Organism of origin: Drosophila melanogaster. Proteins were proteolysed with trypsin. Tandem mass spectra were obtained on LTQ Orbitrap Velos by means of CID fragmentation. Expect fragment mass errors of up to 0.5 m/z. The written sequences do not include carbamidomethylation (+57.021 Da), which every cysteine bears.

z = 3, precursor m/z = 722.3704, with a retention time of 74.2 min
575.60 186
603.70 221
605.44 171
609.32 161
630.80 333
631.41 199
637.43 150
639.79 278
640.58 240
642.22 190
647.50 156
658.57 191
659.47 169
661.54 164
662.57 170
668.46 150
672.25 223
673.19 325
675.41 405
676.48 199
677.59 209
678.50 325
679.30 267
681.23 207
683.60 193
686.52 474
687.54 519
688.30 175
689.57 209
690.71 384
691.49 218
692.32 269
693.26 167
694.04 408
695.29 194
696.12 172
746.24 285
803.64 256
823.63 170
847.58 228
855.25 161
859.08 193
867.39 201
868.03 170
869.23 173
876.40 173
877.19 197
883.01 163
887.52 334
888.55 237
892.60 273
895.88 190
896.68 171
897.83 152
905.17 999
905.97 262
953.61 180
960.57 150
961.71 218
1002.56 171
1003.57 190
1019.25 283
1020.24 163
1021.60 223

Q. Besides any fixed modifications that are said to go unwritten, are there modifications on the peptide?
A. None to report.

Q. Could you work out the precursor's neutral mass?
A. With 1.00728 as the proton mass, (m/z − 1.00728) × 3 = 2164.089 Da.

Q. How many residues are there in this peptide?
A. Residues: 18.

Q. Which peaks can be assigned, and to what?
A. 892.60 = y8; 1021.60 = y9; 575.60 = y10^2; 1019.25 = y17^2; 675.41 = b5; 887.52 = b7; 637.43 = b10^2; 953.61 = b16^2; 676.48 = b5 13C; 888.55 = b7 13C

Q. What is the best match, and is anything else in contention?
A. KSCWIPDEKEGYLLGEIK (0.99)

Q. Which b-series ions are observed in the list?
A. b5, b7, b10 and b16.

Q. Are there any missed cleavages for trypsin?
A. 2 left uncut: after K1 and K9.